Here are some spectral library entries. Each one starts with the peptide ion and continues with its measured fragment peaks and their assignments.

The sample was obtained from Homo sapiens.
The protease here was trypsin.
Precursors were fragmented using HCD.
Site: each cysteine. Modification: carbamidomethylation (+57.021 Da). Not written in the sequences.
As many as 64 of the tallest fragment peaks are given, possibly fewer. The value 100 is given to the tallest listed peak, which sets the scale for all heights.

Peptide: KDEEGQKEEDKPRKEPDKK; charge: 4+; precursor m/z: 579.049
• 101.108 = 4 <a1>
• 102.056 = 4 <imm(E)>
• 110.072 = 10
• 112.088 = 8 <imm(R-NH3)>
• 129.103 = 100 <y1-H2O>
• 130.087 = 18 <y1-NH3>
• 136.062 = 15
• 147.113 = 33 <y1>
• 159.077 = 7
• 175.120 = 29
• 199.108 = 7
• 240.136 = 7
• 244.130 = 6 <b2>
• 257.198 = 7 <y2-H2O>
• 275.209 = 44 <y2>
• 304.152 = 18
• 373.176 = 9 <b3>
• 391.187 = 4
• 400.233 = 4
• 451.231 = 13
• 470.709 = 8
• 499.295 = 4 <y8++>
• 538.524 = 4
• 542.262 = 12
• 550.333 = 17
• 558.248 = 7
• 560.301 = 4
• 561.305 = 15
• 562.317 = 11
• 563.343 = 19 <y9++>
• 570.290 = 15
• 570.543 = 13
• 570.792 = 15
• 574.548 = 16 <parent-H2O++++>
• 574.794 = 58 <parent-NH3++++>
• 575.044 = 93 <parent-NH3++++ 13C>
• 594.757 = 8 <b10++>
• 604.662 = 8 <y15+++>
• 616.346 = 8
• 641.996 = 7
• 643.324 = 4
• 648.005 = 8
• 674.656 = 15
• 674.988 = 27
• 676.846 = 7
• 679.398 = 7
• 680.329 = 41 <b17+++>
• 685.373 = 10 <y11++>
• 698.278 = 9
• 717.352 = 15
• 723.028 = 26 <b18+++>
• 723.365 = 41 <b18+++ 13C>
• 723.690 = 18
• 729.034 = 23 <y18+++>
• 729.365 = 35 <y18+++ 13C>
• 740.890 = 7 <y12-H2O++>
• 741.396 = 7 <y12-H2O++ 13C>
• 749.898 = 12 <y12++>
• 834.409 = 7
• 851.479 = 9
• 898.439 = 4
• 955.939 = 8
• 956.436 = 12
• 1020.487 = 7
Assignment confidence: almost certain, 99%